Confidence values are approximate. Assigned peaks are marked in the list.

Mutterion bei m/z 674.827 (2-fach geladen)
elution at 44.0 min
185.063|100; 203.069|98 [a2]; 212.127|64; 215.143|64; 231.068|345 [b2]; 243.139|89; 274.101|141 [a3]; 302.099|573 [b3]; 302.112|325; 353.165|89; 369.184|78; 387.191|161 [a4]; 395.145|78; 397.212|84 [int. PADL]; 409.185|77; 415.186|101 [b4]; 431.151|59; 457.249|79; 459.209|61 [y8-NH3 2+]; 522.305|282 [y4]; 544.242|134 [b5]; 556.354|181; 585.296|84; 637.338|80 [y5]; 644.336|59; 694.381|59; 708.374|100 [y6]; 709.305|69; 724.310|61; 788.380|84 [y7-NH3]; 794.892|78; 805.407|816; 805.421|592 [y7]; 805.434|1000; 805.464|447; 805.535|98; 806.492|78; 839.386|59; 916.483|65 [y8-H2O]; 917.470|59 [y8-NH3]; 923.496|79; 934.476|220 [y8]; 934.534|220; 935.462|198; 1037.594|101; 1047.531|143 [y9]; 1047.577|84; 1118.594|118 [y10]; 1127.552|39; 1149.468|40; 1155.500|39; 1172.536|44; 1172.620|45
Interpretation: DDALEPADLFSR
ID confidence: 0.99
Modifications: none
Backbone bonds with an ion: 7 of 11
Observed mass: 1347.639 Da

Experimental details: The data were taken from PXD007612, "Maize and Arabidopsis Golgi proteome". Organisms in this study: Arabidopsis thaliana and Zea mays. Enzyme: trypsin. Data acquired on TripleTOF 5600.